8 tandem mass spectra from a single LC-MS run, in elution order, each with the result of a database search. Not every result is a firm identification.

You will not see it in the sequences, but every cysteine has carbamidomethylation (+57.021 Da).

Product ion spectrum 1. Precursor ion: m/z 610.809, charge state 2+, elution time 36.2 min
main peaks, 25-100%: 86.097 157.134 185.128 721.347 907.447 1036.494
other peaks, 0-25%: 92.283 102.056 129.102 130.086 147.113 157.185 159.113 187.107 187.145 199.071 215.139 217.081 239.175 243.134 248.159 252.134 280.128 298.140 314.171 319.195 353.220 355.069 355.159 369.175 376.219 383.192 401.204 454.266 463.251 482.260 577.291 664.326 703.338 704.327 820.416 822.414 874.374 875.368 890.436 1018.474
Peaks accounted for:
147.113 → y1 +K
248.159 → y2 +T
319.195 → y3 +A
376.219 → y4 +G
463.251 → y5 +S
577.291 → y6 +N
664.326 → y7 +S
721.347 → y8 +G
820.416 → y9 +V
907.447 → y10 +S
1036.494 → y11 +E
185.128 → b2 +AI
314.171 → b3 +E
401.204 → b4 +S
129.102 → y1-H2O
130.086 → y1-NH3
703.338 → y8-H2O
704.327 → y8-NH3
1018.474 → y11-H2O
383.192 → b4-H2O
482.260 → b5-H2O
157.134 → a2
159.113 → internal SV-CO
187.107 → internal SV
199.071 → internal ES-H2O
215.139 → internal IE-CO
217.081 → internal ES
243.134 → internal IE
86.097 → imm L/I
102.056 → imm E
Interpretation: AIESVGSNSGATK, probability 0.99
Explained intensity: 91%

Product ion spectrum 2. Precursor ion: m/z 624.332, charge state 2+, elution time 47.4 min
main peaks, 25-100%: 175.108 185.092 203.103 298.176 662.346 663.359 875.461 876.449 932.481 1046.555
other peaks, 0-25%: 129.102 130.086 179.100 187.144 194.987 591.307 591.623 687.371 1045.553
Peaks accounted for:
591.307 → y6
662.346 → y7 +A
875.461 → y10 +GGV
932.481 → y11 +G
1045.553 → y12 +L
203.103 → b2 +TT
129.102 → y1-H2O
130.086 → y1-NH3
185.092 → b2-H2O
298.176 → b3-H2O
175.108 → a2
1046.555 → y12 iso1
Interpretation: TTLGGGVATTGGQK, probability 0.90
Explained intensity: 76%

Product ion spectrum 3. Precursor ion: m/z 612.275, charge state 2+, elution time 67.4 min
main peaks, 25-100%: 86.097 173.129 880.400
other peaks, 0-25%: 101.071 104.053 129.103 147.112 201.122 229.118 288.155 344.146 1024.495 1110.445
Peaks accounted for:
147.112 → y1 +K
880.400 → y8
1110.445 → y10 +DD
229.118 → b2 +ID
344.146 → b3 +D
129.103 → y1-H2O
201.122 → a2
86.097 → imm L/I
Interpretation: IDDPSSFDAEK, probability 0.90
Explained intensity: 70%

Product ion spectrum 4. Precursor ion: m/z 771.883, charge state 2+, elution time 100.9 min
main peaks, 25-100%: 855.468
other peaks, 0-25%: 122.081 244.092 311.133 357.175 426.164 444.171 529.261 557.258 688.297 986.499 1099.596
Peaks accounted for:
855.468 → y9
986.499 → y10 +M
1099.596 → y11 +L
444.171 → b4
557.258 → b5 +L
688.297 → b6 +M
311.133 → b3-H2O
426.164 → b4-H2O
529.261 → a5
244.092 → internal QD
357.175 → internal QDL
Interpretation: EAQDLMPGGVSSPVR, probability 0.60

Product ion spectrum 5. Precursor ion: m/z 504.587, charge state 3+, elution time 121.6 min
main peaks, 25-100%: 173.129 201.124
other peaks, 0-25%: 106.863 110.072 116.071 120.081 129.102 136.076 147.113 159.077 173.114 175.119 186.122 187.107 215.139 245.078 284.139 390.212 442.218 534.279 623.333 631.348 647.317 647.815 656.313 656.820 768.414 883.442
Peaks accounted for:
175.119 → y1 +R
390.212 → y4 +ASG
631.348 → y6 +QI
768.414 → y7 +H
883.442 → y8 +D
442.218 → y8(2+)
534.279 → y10(2+) +AI
656.313 → y12(2+) +ED
201.124 → b2 +SL
647.317 → y12-H2O(2+)
647.815 → y12-NH3(2+)
173.129 → a2
159.077 → internal AS
245.078 → internal ED
110.072 → imm H
656.820 → y12(2+) iso1
Interpretation: SLEDAIDHQIASGR, probability 0.99
Explained intensity: 74%

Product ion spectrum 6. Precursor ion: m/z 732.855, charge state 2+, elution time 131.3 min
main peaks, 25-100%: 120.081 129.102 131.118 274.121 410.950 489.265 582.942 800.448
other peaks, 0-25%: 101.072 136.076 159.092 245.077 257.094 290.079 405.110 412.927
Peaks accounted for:
489.265 → y4
800.448 → y7 +PTI
274.121 → b2 +IC
129.102 → y1-H2O
405.110 → internal CED
120.081 → imm F
Interpretation: ICEDFPTIDINK, probability 0.90
Explained intensity: 47%

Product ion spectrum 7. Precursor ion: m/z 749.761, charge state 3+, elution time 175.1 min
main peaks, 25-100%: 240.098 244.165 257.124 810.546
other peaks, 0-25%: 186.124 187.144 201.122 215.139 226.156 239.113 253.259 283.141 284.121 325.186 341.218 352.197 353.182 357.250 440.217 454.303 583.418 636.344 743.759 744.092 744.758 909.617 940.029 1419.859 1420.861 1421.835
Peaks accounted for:
244.165 → y2 +PK
357.250 → y3 +L
583.418 → y5 +LI
810.546 → y8 +GGI
909.617 → y9 +V
1419.859 → y14
257.124 → b2 +QQ
226.156 → y2-H2O
239.113 → b2-H2O
240.098 → b2-NH3
352.197 → b3-H2O
353.182 → b3-NH3
440.217 → b4-NH3
743.759 → prec-H2O(3+)
744.092 → prec-NH3(3+)
186.124 → internal GK
201.122 → internal IS
341.218 → internal GGIL
1420.861 → y14 iso1
Interpretation: QQISADGKPADLNVGGILILPK, probability 0.90
Explained intensity: 76%

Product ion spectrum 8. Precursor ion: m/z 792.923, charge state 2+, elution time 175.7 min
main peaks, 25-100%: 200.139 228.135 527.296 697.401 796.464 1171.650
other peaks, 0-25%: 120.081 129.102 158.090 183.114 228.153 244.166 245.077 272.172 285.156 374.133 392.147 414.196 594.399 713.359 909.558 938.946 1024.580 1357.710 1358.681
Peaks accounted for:
272.172 → y2 +PR
527.296 → y5 +PSA
697.401 → y7 +GI
796.464 → y8 +V
909.558 → y9 +L
1024.580 → y10 +D
1171.650 → y11 +F
1357.710 → y13 +GE
228.135 → b2 +NL
285.156 → b3 +G
414.196 → b4 +E
158.090 → y1-NH3
200.139 → a2
374.133 → internal EFD-H2O
392.147 → internal EFD
120.081 → imm F
Interpretation: NLGEFDLVGIPSAPR, probability 0.99
Explained intensity: 88%

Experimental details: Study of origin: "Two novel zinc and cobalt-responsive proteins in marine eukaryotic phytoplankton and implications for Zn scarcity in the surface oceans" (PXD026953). The study asks how marine diatoms respond at the proteome level to scarce zinc and cobalt, and identifies two Zn/Co responsive proteins (ZCRP-A and ZCRP-B). In this dataset, Thalassiosira pseudonana cultures grown with added zinc (no cobalt) or with a range of added cobalt (no zinc) were analysed by label-free global proteomics. Sample details: organism: Thalassiosira pseudonana; strain: CCMP1335; material: whole cells; treatment: zinc added (no cobalt); time: log phase; medium: EDTA-buffered trace metal seawater medium. Proteins were subjected to digestion with trypsin. The mass spectrometer was Q Exactive.